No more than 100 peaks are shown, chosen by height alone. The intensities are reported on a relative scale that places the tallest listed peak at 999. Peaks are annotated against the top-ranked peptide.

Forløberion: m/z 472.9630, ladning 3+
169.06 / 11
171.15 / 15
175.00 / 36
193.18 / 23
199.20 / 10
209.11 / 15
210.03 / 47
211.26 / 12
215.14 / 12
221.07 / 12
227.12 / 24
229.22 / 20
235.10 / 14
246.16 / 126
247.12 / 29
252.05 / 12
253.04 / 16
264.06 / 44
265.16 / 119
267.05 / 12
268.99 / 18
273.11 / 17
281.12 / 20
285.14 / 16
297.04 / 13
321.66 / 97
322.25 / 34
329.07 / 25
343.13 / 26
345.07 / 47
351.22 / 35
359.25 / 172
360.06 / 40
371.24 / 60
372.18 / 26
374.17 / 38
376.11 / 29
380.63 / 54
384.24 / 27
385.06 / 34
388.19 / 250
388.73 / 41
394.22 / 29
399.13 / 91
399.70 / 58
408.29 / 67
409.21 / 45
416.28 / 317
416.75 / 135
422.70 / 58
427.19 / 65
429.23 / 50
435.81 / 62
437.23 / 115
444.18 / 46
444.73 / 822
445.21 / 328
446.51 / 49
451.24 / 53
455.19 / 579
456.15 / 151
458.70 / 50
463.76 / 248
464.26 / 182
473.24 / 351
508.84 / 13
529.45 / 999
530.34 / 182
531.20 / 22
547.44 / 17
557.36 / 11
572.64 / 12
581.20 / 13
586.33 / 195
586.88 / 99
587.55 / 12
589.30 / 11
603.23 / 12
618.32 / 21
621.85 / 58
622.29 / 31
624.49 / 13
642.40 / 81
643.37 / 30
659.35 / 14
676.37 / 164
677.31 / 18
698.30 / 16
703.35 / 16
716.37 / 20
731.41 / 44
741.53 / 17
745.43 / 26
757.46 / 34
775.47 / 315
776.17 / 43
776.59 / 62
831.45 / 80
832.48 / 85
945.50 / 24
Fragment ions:
246.16	y2
265.16	y5^2
321.66	y6^2
359.25	y3
360.06	y3+i
371.24	y7^2
388.19	b4^2
444.73	b5^2
464.26	b6-H2O^2
529.45	y5
530.34	y5+i
586.33	b8^2
621.85	b9^2
642.40	y6
643.37	y6+i
676.37	b3
677.31	b3+i
757.46	b4-H2O
775.47	b4
945.50	b6
Ranked matches: {"[TMTpro]-ELEVLGLLAR": "99%"}
Modified residues: a TMTpro tag on the N-terminus | Chemical formula: C58[13C]7H114N14[15N]2O18 | Monoisotopic mass: 1415.8673 Da | Explained intensity: 47% | Backbone bonds with an ion: 7 of 9 | Taxon: Streptomyces formicae | Precursor neutral mass: 1415.867 Da

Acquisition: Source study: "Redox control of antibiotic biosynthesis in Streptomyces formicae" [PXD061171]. The sample was obtained from Streptomyces formicae. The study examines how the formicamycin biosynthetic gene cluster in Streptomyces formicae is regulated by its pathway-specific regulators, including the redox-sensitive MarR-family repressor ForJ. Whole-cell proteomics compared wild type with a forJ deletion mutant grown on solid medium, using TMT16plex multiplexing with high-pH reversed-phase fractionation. Conditions of this sample: material: whole-cell biomass; medium: SFM agar; time: 5 days growth. The sample was digested using trypsin. Peptides were fragmented with CID and the spectra were recorded on Orbitrap Eclipse. Fragments were measured at unit resolution, so match them within 0.5 m/z.